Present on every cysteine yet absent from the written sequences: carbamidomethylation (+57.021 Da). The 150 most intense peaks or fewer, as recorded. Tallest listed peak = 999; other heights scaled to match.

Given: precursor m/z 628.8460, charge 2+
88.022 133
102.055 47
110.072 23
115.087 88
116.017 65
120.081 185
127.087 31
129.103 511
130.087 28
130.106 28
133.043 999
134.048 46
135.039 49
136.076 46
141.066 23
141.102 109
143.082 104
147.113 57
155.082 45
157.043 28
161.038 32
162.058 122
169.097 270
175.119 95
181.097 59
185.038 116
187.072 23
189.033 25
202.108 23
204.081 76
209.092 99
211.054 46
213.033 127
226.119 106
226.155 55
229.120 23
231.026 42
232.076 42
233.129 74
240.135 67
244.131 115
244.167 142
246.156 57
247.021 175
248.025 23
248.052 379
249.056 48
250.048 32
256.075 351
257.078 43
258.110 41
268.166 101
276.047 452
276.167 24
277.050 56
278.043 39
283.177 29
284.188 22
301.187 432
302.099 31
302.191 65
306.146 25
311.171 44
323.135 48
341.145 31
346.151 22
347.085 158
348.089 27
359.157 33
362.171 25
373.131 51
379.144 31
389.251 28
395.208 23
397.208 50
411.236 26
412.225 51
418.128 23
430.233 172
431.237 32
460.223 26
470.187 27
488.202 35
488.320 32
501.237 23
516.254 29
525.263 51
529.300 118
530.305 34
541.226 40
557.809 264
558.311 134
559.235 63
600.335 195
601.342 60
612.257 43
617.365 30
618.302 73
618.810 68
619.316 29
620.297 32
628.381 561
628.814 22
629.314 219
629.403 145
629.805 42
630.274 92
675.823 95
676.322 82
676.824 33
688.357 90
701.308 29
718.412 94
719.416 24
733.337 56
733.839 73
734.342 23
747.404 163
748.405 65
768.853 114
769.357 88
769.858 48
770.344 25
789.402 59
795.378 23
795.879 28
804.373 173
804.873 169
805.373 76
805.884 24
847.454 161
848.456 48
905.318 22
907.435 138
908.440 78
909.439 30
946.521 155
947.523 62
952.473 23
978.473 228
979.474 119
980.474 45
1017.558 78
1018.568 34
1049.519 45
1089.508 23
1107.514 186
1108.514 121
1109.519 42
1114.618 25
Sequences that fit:
1) AAPAVETEVLTR, high, 90%
Calculated monoisotopic mass: 1255.6772 Da
Explained intensity: 14%
Bond coverage: 10 of 11
Precursor neutral mass: 1255.677 Da
Ion assignments:
y1 175.119
y2 276.167
y3 389.251
y4 488.320
y5 617.365
y6 718.412
y7 847.454
y8 946.521
y9 1017.558
y10 1114.618
y10^2+ 557.809
b2 143.082
b3 240.135
b4 311.171
y5-NH3 600.335
a2 115.087
a4 283.177
immonium E 102.055
y10^2+ iso1 558.311
y5-NH3 iso1 601.342
y6 iso1 719.416
y7 iso1 848.456
y8 iso1 947.523
y9 iso1 1018.568

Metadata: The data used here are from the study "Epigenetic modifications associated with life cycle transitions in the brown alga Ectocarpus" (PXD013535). Biological source: Ectocarpus siliculosus. The sample: strain: Ec32; material: histones from isolated nuclei; extract: acid-extracted histones, SDS-PAGE gel band, protease digest. Proteolysis: trypsin. Fragmentation was carried out by HCD, with Q Exactive HF-X as the instrument.